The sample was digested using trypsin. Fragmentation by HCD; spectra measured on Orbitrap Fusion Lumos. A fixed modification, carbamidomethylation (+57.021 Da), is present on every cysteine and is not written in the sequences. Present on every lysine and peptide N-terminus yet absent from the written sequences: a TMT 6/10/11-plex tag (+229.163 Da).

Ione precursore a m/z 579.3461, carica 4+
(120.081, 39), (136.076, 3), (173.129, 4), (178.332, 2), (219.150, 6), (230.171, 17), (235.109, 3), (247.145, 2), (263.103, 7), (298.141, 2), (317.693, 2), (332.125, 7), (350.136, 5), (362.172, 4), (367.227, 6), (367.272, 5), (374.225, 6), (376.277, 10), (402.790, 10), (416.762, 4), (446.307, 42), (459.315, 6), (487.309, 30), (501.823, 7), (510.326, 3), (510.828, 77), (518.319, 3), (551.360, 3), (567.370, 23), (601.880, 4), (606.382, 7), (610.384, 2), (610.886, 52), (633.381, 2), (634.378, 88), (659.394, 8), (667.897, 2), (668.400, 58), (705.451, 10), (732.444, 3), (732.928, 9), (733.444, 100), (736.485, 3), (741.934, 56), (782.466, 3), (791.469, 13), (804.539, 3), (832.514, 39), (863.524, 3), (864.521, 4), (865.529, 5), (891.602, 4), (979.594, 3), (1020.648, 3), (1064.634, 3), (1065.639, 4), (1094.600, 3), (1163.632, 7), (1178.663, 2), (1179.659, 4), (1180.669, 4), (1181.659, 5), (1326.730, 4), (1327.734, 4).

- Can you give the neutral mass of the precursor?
  Neutral mass = 4 × (m/z − 1.00728) = 2313.355 Da.

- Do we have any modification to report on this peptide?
  No modification to report.

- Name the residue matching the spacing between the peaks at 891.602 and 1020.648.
  Observed difference: 129.046. Matching residue: glutamate (E). Residue mass: 129.043.

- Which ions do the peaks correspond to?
  - 376.277: y1 +K
- 367.272: y2 2+ +K
- 402.790: y3 2+ +A
- 891.602: y4 +S
- 446.307: y4 2+
- 1020.648: y5 +E
- 510.828: y5 2+
- 567.370: y6 2+ +I
- 610.886: y7 2+ +S
- 668.400: y8 2+ +D
- 741.934: y9 2+ +F
- 791.469: y10 2+ +V
- 374.225: b2 +GS
- 487.309: b3 +I
- 634.378: b4 +F
- 733.444: b5 +V
- 832.514: b6 +V
- 501.823: y5-H2O 2+
- 601.880: y7-H2O 2+
- 659.394: y8-H2O 2+
- 732.928: y9-H2O 2+
- 782.466: y10-H2O 2+
- 1163.632: b9-H2O
- 459.315: a3
- 606.382: a4
- 705.451: a5
- 219.150: internal FV-CO
- 235.109: internal FD-CO
- 247.145: internal FV
- 263.103: internal FD
- 332.125: internal FDS-H2O
- 350.136: internal FDS
- 362.172: internal VFD
- 120.081: Imm-F
- 230.171: cleaved tag

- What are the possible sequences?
  GSIFVVFDSIESAKK [99%]

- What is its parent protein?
  Lupus La protein (SSB, P05455), residues 152 to 166.

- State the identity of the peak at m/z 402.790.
  Assignment for m/z 402.790: y3 2+, i.e. the last 3 residues (AKK), charge 2+.

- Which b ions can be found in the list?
  b2, b3, b4, b5 and b6.